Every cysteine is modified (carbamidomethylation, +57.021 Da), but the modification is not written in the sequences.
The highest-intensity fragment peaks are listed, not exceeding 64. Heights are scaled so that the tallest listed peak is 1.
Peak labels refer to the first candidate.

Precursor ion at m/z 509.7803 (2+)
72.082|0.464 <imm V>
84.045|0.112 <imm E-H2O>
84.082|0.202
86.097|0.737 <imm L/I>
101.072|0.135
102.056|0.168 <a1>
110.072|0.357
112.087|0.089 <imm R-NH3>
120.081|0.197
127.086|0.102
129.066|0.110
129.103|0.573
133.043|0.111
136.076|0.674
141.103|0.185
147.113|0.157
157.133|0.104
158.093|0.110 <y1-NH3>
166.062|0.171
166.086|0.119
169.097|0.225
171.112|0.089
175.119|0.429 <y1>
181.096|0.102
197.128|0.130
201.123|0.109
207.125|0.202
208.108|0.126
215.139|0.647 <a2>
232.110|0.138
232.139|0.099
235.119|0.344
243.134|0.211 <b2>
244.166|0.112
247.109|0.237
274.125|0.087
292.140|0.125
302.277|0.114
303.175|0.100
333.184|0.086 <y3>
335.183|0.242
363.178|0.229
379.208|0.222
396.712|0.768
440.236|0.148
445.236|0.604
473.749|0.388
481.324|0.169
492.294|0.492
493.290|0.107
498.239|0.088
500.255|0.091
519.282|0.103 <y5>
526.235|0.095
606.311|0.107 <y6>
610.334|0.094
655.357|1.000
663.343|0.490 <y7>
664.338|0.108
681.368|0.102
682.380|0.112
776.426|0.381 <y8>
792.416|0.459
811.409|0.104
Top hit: EILGSSVASR 99%
PTMs: none
Molecular formula: C42H75N13O16
Explained intensity: 27%
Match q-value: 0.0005
Observed mass: 1017.546 Da
Likely co-fragmented peptide: AGPHYLFGR (2+), giving 129.066: b2; 232.139: y2; 363.178: b4; 379.208: y3; 492.294: y4; 655.357: y5; 792.416: y6

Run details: The protease here was trypsin. Acquisition details: instrument Q Exactive HF-X, fragmentation HCD.